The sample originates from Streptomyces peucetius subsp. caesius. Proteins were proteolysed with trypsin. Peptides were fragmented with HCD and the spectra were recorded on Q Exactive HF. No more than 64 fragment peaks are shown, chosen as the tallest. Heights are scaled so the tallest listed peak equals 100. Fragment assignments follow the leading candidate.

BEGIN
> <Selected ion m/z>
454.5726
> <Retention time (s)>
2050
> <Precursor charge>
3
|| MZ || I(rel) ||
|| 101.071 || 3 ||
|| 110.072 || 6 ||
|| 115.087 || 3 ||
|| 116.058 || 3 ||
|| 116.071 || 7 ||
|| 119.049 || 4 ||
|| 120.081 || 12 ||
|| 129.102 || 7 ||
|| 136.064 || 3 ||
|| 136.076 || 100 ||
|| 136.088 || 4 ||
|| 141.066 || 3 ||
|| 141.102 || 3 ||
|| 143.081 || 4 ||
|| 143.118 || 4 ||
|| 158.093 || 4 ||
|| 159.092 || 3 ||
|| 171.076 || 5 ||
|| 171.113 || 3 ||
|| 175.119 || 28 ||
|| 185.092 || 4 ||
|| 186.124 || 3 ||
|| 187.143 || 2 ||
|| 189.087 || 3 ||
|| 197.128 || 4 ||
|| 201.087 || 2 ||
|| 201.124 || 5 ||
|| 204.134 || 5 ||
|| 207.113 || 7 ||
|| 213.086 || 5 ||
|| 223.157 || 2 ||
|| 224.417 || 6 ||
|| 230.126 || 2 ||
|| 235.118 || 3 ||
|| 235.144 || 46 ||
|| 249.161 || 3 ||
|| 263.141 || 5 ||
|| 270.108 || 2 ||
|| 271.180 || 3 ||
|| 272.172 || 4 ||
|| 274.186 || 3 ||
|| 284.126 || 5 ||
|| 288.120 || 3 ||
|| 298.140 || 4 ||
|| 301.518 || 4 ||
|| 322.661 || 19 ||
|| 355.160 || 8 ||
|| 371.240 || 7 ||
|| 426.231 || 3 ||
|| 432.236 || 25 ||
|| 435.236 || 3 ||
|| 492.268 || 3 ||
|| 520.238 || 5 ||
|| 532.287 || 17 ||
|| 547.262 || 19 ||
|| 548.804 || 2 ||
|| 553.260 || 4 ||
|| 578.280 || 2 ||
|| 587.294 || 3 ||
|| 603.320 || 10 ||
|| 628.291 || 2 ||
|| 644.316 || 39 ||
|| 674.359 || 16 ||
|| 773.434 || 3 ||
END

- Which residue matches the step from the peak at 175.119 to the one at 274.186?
  They sit 99.067 apart, and that matches valine (V) (residue mass 99.068).

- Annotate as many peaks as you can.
  - 175.119: y1 +R
- 274.186: y2 +V
- 532.287: y5 +GNS
- 603.320: y6 +A
- 674.359: y7 +A
- 773.434: y8 +V
- 189.087: b2 +ST
- 158.093: y1-17
- 171.076: b2-18

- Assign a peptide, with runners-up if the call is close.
  STAESLVAAGNSVR 99%

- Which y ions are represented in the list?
  y1, y2, y5, y6, y7 and y8.